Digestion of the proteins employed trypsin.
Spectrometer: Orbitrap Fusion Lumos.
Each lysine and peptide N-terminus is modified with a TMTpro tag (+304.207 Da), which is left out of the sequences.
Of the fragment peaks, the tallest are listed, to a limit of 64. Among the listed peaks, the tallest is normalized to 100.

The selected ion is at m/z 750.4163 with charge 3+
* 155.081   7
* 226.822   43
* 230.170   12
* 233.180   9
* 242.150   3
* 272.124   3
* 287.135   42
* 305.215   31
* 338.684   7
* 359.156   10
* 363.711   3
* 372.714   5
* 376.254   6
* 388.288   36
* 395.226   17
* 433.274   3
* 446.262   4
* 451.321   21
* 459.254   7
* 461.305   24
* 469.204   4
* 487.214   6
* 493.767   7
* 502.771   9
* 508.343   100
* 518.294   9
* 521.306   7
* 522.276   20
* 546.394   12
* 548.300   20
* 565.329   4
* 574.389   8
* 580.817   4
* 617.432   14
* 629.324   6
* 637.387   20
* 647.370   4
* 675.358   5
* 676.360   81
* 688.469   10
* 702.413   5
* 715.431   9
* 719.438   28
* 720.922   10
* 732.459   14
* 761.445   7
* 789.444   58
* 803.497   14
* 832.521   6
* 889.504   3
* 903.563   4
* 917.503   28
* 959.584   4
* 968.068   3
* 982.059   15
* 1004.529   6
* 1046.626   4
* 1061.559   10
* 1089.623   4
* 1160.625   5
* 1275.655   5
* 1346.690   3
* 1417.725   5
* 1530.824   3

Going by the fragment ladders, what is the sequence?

Since the precursor at m/z 750.4163 has charge 3+, its neutral mass is 2248.227 Da.

Stepping through the y ions from the C-terminus, beginning from water plus a proton (19.018):
y? 287.135: +268.117 = a gap, perhaps H + M
y? 719.438: +432.303 = K(+304.21)
y? 832.521: +113.083 = L/I
y? 903.563: +71.042 = A
y? 1089.623: +186.060 = a gap, perhaps W, or A + D, or E + G
Between the last y ion and the whole peptide (MH+): 1159.61 = a gap of unknown composition

b ladder (N-terminus first), start = proton (1.007):
b1 376.254: +375.247 = A with the terminal +304.21
b2 433.274: +57.020 = G
b3 548.300: +115.026 = D
b4 676.360: +128.060 = Q
b5 789.444: +113.084 = L/I
b6 917.503: +128.059 = Q
b7 1004.529: +87.026 = S
b8 1061.559: +57.030 = G
b9 1160.625: +99.066 = V
b10 1275.655: +115.030 = D
b11 1346.690: +71.035 = A
b12 1417.725: +71.035 = A
b13 1530.824: +113.099 = L/I

What the steps support is AGDQLQSGVDAALK{268.117}; they leave the rest open. Each L may be isoleucine.

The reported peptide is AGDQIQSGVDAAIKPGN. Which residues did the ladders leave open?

268.117 = PGN (calculated 268.117)
Peptide mass: 2248.231 Da (calculated).

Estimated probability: 99%
Interpreted peaks:
mz,ion
676.360,b4
789.444,b5
287.135,y3
305.215,tag ion
719.438,y4
917.503,b6
548.300,b3
982.059,b14^2
617.432,internal-AIK
688.469,internal-AAIK
1061.559,b8
359.156,internal-SGVD
761.445,a5
1004.529,b7
376.254,b1
832.521,y5
1275.655,b10
702.413,y4-NH3
1160.625,b9
1417.725,b12
903.563,y6
1089.623,y8
433.274,b2
272.124,internal-GVD
1346.690,b11
1530.824,b13
889.504,a6